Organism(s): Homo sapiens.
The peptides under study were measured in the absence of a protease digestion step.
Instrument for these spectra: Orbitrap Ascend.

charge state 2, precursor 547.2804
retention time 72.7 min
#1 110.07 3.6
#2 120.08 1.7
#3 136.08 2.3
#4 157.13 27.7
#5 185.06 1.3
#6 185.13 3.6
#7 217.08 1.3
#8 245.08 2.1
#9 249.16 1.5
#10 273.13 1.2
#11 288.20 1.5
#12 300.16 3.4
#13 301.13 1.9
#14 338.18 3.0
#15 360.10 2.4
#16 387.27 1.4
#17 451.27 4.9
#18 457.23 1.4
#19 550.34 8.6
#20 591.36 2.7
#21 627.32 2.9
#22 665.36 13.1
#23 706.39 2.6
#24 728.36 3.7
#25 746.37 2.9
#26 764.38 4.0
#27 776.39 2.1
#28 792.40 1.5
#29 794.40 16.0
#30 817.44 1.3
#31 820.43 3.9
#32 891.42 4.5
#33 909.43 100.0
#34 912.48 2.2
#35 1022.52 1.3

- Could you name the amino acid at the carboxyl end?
  Tyrosine [Y].

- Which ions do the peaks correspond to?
  338.18 -> y2+ +RY, 451.27 -> y3+ +L, 550.34 -> y4+ +V, 665.36 -> y5+ +D, 794.40 -> y6+ +E, 909.43 -> y7+ +D, 1022.52 -> y8+ +I, 185.13 -> b2+ +AI, 300.16 -> b3+ +D, 912.48 -> b8+, 776.39 -> y6-H2O+, 891.42 -> y7-H2O+, 157.13 -> a2+, 217.08 -> DE-CO internal, 245.08 -> DE internal, 360.10 -> DED internal, 457.23 -> EDVL internal, 136.08 -> imm(Y)

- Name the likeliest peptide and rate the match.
  #1 AIDEDVLRY | 99%